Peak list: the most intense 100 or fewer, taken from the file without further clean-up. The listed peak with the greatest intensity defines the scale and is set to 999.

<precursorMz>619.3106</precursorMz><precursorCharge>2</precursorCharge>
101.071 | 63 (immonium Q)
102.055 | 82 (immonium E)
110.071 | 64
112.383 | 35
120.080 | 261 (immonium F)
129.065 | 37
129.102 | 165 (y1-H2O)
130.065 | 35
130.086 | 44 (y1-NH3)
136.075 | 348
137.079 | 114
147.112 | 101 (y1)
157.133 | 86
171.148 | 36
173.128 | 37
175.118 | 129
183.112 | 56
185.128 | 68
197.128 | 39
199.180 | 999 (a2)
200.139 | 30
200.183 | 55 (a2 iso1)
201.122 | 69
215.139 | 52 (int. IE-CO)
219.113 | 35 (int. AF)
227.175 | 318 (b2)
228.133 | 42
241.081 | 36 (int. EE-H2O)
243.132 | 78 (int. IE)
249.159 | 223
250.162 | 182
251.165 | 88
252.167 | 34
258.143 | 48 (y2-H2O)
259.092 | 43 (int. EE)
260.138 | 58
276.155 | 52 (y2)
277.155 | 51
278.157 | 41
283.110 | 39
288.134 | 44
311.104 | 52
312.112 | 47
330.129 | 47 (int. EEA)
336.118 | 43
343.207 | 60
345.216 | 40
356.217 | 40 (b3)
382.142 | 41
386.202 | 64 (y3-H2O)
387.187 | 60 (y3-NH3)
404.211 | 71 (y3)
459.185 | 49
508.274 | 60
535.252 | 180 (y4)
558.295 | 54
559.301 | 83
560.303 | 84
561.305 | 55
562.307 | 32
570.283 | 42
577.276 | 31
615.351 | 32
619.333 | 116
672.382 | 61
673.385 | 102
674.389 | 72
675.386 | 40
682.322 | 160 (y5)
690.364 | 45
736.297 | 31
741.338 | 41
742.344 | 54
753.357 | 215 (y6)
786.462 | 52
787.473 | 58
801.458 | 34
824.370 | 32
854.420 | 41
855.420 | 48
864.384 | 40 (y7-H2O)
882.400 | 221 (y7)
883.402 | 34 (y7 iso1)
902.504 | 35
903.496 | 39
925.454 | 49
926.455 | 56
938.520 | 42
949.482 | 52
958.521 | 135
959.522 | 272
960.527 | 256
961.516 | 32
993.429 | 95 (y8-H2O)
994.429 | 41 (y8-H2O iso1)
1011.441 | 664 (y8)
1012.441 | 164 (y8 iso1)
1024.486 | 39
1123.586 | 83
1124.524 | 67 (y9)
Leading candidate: LIEEAFMQEK (0.99)
PTMs: none
Chemical formula: C55H88N12O18S
Monoisotopic mass: 1236.6060 Da
Cleavages seen: 9 of 9
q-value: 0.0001
Precursor neutral mass: 1236.607 Da

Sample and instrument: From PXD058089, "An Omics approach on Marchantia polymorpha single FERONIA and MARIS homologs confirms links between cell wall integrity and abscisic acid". The biological material was derived from Marchantia polymorpha. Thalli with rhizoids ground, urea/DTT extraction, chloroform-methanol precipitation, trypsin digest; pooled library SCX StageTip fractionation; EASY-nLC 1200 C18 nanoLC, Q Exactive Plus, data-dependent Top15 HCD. Sample details: run type: fraction series; material: thallus with rhizoids; pooled conditions: Tak-1, Tak-2, Mpfer-1, Mpmri-1; extract: strong cation exchange fractionation; fraction: SCX fraction 7. Peptides were produced with trypsin as the protease. MS instrument: Q Exactive Plus | fragmentation: HCD.